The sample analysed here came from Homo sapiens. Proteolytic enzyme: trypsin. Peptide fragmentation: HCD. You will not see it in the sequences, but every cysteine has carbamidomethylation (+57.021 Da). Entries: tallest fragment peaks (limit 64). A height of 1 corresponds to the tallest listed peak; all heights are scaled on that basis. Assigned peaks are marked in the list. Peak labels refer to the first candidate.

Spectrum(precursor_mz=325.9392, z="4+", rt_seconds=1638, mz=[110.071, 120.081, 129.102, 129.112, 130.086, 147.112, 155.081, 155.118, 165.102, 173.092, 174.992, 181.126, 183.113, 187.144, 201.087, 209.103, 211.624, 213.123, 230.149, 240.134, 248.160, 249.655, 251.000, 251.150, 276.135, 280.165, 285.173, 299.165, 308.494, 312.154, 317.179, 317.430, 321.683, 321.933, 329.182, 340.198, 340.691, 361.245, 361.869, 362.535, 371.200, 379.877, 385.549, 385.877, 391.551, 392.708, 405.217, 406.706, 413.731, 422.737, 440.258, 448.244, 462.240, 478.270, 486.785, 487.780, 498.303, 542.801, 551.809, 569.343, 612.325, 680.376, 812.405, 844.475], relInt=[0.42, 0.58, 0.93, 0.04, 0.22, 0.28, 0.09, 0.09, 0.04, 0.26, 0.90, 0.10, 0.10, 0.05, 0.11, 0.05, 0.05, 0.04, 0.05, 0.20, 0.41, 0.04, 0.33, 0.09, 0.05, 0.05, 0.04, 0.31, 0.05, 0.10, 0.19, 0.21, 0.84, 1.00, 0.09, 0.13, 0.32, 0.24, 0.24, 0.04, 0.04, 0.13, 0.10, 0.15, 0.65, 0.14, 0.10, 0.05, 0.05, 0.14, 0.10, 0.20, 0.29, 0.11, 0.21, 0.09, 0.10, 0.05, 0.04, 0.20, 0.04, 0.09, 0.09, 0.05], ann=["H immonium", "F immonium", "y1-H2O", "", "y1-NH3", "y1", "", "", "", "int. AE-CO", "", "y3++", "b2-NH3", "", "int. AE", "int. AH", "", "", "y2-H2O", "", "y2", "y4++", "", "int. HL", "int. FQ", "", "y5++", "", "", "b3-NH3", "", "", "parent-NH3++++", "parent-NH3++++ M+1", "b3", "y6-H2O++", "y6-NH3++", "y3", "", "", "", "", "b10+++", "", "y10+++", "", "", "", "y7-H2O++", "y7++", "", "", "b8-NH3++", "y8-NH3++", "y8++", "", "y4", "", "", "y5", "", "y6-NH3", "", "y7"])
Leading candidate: KAEKFQAHLTK (99%)
Chemical formula: C59H97N17O16
Calculated monoisotopic mass: 1299.7299 Da
Precursor mass error: -1.7 ppm
Explained intensity: 67%
Bonds covered: 8 of 10
Protein match: Protein AAR2 homolog (AAR2, Q9Y312)
Position in protein: 347-357
Organism: Homo sapiens
Measured neutral mass: 1299.728 Da
Residues whose order the peaks leave open: A2-E3, F5-Q6